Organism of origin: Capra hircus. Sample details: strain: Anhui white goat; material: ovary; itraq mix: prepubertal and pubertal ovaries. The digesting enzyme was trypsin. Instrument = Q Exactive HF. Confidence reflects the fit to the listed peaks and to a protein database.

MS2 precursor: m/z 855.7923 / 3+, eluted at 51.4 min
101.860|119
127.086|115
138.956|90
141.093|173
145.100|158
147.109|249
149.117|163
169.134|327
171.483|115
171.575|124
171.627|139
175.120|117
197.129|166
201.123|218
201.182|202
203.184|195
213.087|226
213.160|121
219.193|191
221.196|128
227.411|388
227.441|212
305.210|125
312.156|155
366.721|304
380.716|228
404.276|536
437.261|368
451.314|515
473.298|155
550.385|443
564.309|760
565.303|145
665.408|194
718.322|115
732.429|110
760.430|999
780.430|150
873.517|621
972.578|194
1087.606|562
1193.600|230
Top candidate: (itraq8)-VC(cam)PVLVDLTAPDSNDDVK(itraq8)
Conf.: 0.99
Modifications: an iTRAQ 8-plex tag on the N-terminus, carbamidomethylation on C2 and an iTRAQ 8-plex tag on K18
Monoisotopic mass: 2564.3617 Da
Matched intensity: 58%
Measured neutral mass: 2564.355 Da
Peaks accounted for: 451.314 -> y_1+; 550.385 -> y_2+; 665.408 -> y_3+; 780.430 -> y_4+; 1193.600 -> y_8+; 404.276 -> b_1+; 564.309 -> b_2+; 760.430 -> b_4+; 873.517 -> b_5+; 972.578 -> b_6+; 1087.606 -> b_7+; 732.429 -> a_4+; 169.134 -> int PV-CO; 197.129 -> int PV; 213.087 -> int PD; 213.160 -> int VL; 305.210 -> intact tag